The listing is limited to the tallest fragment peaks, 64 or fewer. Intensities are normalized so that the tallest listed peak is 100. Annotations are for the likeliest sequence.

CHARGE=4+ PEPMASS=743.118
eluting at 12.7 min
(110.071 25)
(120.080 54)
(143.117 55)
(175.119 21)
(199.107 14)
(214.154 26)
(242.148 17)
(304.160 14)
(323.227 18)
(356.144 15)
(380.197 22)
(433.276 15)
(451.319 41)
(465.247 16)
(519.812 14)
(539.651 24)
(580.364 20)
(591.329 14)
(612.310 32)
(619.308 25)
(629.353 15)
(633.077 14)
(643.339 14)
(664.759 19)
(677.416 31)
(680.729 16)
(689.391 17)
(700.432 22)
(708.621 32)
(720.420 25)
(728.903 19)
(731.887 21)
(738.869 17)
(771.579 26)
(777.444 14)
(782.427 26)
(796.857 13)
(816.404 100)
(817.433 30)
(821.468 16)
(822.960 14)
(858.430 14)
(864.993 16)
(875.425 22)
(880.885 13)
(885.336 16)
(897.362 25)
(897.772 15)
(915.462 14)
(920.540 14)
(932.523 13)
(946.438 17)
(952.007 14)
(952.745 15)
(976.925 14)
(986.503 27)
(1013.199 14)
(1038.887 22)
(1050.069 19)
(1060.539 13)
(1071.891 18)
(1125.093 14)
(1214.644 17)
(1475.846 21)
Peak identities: {"b4": 816.404, "F immonium": 120.080, "y1": 451.319, "b2": 612.310, "b6": 986.503, "H immonium": 110.071, "y4-H2O": 720.420, "y2": 580.364, "precursor-NH3(4+)": 738.869, "y5-H2O": 821.468, "b1": 465.247, "b5": 915.462}
Best candidate: [+304.2071]-C[+57.0215]FFGVALFC[+57.0215]GC[+57.0215]GHEALTGTEK[+304.2071] (confidence 0.90)
Formula: C119[13C]14H203N29[15N]4O37S3
Explained intensity: 28%
Cleavages seen: 7 of 20
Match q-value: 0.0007
Protein match: Myelin proteolipid protein (PLP1, P60201)
Taxon: Homo sapiens
Neutral mass: 2968.443 Da
Peptide ends: one end was not made by the enzyme
Stretches of unproven order: F3-G4, L7-T19

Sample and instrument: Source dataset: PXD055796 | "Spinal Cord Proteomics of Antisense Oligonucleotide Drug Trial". The biological material was derived from Homo sapiens. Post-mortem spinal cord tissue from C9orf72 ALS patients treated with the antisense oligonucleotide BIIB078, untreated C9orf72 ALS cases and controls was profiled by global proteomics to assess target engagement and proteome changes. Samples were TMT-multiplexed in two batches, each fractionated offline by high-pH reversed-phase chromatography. Experimental condition: run type: fraction series; material: spinal cord tissue; extract: high-pH reversed-phase peptide fraction; fraction: 28. Enzymatic digestion was performed using trypsin. Data were collected with HCD fragmentation on Orbitrap Astral.